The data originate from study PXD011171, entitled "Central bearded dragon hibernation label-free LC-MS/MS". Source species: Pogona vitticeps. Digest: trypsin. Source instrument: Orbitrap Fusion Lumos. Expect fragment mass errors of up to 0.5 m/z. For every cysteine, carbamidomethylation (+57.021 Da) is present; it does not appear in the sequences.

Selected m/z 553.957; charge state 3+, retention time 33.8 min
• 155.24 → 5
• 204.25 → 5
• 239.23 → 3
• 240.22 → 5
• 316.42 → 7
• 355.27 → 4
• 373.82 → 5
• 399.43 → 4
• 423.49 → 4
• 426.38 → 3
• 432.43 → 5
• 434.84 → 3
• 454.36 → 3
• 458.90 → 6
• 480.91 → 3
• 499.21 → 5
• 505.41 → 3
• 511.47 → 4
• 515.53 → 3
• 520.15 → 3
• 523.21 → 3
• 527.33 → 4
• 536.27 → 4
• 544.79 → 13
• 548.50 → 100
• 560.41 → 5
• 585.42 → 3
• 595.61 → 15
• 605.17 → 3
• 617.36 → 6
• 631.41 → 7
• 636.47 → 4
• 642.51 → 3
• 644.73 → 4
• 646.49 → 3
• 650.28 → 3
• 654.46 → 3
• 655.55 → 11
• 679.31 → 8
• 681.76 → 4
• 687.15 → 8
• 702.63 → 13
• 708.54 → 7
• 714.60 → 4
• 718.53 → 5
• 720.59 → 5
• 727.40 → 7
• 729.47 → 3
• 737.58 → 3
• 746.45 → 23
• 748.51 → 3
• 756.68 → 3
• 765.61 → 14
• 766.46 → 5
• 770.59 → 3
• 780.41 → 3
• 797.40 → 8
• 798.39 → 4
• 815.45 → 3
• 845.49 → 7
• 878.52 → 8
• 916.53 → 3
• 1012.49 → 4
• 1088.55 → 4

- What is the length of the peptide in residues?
  Number of residues: 16.

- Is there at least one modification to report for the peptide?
  Negative.

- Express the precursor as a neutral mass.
  1658.849 Da, calculated as (m/z − 1.00728) × 3.

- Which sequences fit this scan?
  QKDVTGDAVDAKVEGK
Estimated confidence: 99%

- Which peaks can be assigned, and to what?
  y(2) 204.25, y(4) 432.43, y(5) 560.41, y(6) 631.41, y(7) 746.45, y(8) 845.49, y(9) 916.53, y(9)(2+) 458.90, y(11) 1088.55, y(11)(2+) 544.79, y(12)(2+) 595.61, y(14)(2+) 702.63, b(8) 815.45, b(2)-18 239.23, b(7)-17 727.40, b(8)-18 797.40, b(13)-18(2+) 655.55

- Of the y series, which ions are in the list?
  y2, y4, y5, y6, y7, y8, y9, y11, y12 and y14.

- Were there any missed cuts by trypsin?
  It contains 2, located after K2 and K12.

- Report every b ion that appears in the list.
  b8.

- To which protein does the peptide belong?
  Synemin (SYNM, A0ABM5EWV9), residues 792 to 807.